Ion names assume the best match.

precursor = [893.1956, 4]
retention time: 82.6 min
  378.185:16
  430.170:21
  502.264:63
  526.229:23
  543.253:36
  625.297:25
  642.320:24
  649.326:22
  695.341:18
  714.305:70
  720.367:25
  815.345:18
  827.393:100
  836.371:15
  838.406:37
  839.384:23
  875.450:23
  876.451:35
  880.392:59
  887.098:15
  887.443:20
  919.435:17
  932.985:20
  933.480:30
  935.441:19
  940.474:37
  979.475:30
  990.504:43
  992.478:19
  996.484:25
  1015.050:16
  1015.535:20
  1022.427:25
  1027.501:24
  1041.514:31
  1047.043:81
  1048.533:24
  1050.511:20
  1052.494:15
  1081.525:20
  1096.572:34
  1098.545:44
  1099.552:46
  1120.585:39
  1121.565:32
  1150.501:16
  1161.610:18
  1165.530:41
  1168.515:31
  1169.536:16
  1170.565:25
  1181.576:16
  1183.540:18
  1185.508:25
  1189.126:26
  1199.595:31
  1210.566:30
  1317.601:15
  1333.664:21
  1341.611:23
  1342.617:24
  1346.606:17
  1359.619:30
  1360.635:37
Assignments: 695.341 y6, 1210.566 y11, 876.451 y16++, 932.985 y17++, 990.504 y18++, 1047.043 y19++, 1096.572 y20++, 1189.126 y22++, 430.170 b4, 543.253 b5, 642.320 b6, 1015.050 y19-CH4SO++, 526.229 b5-NH3, 625.297 b6-NH3, 1360.635 b13-H2O, 933.480 y17++ isotope
Matches: {"SNNNIVTSSFEGQVIDIQTLAKGETEVTM(ox)VNSK": 0.90}
PTMs: oxidation on M29
Molecular formula: C150H249N41O57S
Cleavages seen: 11 of 32
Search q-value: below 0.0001
Source protein: Cytochrome f (petA, D1J7B1)
Position in protein: 197-229
Species: Ectocarpus siliculosus
Order not fixed by the main ion series: S1-N4, T7-E11, G12-Q13, Q18-K22, G23-V27, T28-K33

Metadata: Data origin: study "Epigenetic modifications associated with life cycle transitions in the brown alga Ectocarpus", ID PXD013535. The biological source of the sample is Ectocarpus siliculosus. Experimental condition: strain: Ec32; material: histones from isolated nuclei; extract: acid-extracted histones, SDS-PAGE gel band, protease digest. Cleavage enzyme: trypsin. Fragmentation: HCD; instrument: Q Exactive HF-X.